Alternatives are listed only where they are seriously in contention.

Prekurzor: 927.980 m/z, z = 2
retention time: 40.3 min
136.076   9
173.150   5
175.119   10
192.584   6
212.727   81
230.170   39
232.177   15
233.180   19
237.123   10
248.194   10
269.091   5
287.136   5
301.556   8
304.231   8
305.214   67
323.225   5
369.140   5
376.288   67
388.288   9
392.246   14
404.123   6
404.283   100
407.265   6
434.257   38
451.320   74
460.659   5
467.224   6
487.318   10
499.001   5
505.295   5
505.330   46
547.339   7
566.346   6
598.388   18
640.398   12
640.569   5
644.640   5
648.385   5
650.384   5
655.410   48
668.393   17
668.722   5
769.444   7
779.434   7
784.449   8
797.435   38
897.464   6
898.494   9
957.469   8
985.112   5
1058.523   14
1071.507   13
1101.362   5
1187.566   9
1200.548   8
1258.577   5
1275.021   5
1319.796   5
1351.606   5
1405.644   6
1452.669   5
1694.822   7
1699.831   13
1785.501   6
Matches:
1. [+304.2071]-VTYEC[+57.0215]NEGFK[+304.2071], firm
Monoisotopic mass: 1853.9479 Da; Share of listed intensity explained: 58%; Backbone bonds with an ion: 9 of 9; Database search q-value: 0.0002; Neutral mass: 1853.945 Da
Labelled peaks:
136.076   9 imm. Y
173.150   5 n/a
175.119   10 n/a
192.584   6 n/a
212.727   81 n/a
230.170   39 n/a
232.177   15 n/a
233.180   19 n/a
237.123   10 n/a
248.194   10 n/a
269.091   5 n/a
287.136   5 n/a
301.556   8 n/a
304.231   8 n/a
305.214   67 tag ion
323.225   5 n/a
369.140   5 n/a
376.288   67 a1
388.288   9 n/a
392.246   14 n/a
404.123   6 int(EC[+57.0215]N)
404.283   100 b1
407.265   6 n/a
434.257   38 n/a
451.320   74 y1
460.659   5 n/a
467.224   6 n/a
487.318   10 b2-H2O
499.001   5 n/a
505.295   5 n/a
505.330   46 b2
547.339   7 n/a
566.346   6 n/a
598.388   18 y2
640.398   12 a3
640.569   5 n/a
644.640   5 n/a
648.385   5 n/a
650.384   5 b3-H2O
655.410   48 y3
668.393   17 b3
668.722   5 n/a
769.444   7 a4
779.434   7 n/a
784.449   8 y4
797.435   38 b4
897.464   6 n/a
898.494   9 y5
957.469   8 b5
985.112   5 n/a
1058.523   14 y6
1071.507   13 b6
1101.362   5 n/a
1187.566   9 y7
1200.548   8 b7
1258.577   5 n/a
1275.021   5 n/a
1319.796   5 n/a
1351.606   5 n/a
1405.644   6 n/a
1452.669   5 n/a
1694.822   7 n/a
1699.831   13 n/a
1785.501   6 n/a

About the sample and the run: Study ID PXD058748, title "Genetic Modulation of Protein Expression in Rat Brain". The sample derives from Rattus norvegicus. The sample: material: whole brain. Proteolytic enzyme: trypsin. Instrument = Orbitrap Fusion; fragmentation = HCD.